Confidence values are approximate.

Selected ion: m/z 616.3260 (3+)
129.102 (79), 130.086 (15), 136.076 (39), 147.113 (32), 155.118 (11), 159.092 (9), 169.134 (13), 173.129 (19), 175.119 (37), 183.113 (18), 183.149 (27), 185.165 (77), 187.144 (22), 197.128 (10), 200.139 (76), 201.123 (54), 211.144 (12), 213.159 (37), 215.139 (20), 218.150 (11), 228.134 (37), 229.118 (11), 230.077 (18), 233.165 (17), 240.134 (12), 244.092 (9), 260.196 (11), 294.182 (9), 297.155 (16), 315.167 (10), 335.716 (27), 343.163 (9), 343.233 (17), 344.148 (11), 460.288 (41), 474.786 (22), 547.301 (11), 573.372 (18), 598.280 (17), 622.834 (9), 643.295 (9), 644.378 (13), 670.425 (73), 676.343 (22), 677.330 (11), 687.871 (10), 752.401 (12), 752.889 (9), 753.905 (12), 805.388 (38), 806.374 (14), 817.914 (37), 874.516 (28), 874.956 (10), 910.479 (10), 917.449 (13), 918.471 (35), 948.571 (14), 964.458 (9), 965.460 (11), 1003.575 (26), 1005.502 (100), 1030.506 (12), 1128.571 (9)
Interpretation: VLMENEKEGFPITALR 90%
Elemental formula: C82H135N21O25S
Calculated monoisotopic mass: 1845.9659 Da
Precursor error: -5.2 ppm
Matched intensity: 27%
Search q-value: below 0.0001
Peak annotations:
175.119: y1+
185.165: a2+
213.159: b2+
335.716: y6++
460.288: y4+
573.372: y5+
670.425: y6+
687.871: y12++
752.401: y13++
817.914: y14++
874.516: y8+
Likely co-fragmented peptide: NLSLEELQMR, charge 2, m/z 616.82; its peaks: b2+ 228.134, b3+ 315.167, y4+ 547.301, y5+ 676.343, y6+ 805.388, y7+ 918.471, y8+ 1005.502

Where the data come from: Species in the dataset: Homo sapiens and Mus musculus. Digestion of the proteins employed trypsin. Instrument | Q Exactive.